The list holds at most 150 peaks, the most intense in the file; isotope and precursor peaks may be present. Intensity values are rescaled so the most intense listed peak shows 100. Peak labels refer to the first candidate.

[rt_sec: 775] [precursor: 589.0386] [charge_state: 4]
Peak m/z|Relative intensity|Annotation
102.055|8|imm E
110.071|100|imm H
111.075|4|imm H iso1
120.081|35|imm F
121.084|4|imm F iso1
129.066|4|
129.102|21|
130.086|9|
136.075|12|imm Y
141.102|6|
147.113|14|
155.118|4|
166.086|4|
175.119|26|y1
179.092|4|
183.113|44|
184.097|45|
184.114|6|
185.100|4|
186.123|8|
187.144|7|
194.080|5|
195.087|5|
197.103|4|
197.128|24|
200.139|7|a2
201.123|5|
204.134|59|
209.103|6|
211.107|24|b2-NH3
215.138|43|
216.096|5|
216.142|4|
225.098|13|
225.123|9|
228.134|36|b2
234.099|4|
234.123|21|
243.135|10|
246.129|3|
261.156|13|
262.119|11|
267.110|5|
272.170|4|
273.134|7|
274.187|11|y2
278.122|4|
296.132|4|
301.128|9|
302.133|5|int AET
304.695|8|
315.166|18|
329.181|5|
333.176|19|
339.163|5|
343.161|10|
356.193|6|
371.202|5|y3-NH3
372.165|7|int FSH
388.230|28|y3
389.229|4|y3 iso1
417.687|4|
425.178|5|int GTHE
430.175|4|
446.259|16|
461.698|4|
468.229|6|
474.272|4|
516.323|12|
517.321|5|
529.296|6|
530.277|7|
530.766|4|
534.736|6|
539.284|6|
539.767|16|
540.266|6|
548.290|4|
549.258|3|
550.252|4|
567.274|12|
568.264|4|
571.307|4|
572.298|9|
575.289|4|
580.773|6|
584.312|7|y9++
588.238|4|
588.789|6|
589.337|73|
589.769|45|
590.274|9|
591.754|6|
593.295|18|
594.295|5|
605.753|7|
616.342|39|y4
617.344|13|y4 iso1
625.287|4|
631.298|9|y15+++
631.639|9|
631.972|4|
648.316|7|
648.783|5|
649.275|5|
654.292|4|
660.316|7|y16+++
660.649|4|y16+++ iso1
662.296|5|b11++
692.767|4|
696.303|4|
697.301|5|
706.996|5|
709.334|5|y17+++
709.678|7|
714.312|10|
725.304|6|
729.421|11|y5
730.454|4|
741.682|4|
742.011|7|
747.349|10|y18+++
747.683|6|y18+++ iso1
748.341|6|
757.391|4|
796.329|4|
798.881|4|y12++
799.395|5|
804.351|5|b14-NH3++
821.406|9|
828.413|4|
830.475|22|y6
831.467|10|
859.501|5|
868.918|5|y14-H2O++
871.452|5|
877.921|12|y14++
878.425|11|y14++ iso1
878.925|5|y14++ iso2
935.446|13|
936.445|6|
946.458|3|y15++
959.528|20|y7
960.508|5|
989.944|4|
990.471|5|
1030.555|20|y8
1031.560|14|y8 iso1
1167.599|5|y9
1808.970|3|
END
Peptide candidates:
#1 LNFSHGTHEYHAETIK[+100.0160]NVR, high
Chemical formula: C103H153N31O33; Monoisotopic mass: 2352.1247 Da; Precursor mass error: +0.2 ppm; Explained intensity: 35%; Cleavages seen: 15 of 18; Taxon: Mus musculus; Stretches of unproven order: G6-T7, H8-Y10

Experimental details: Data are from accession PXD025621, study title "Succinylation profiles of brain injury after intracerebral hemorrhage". Organism(s): Mus musculus. Digestion: trypsin. MS instrument: Q Exactive HF | fragmentation: HCD.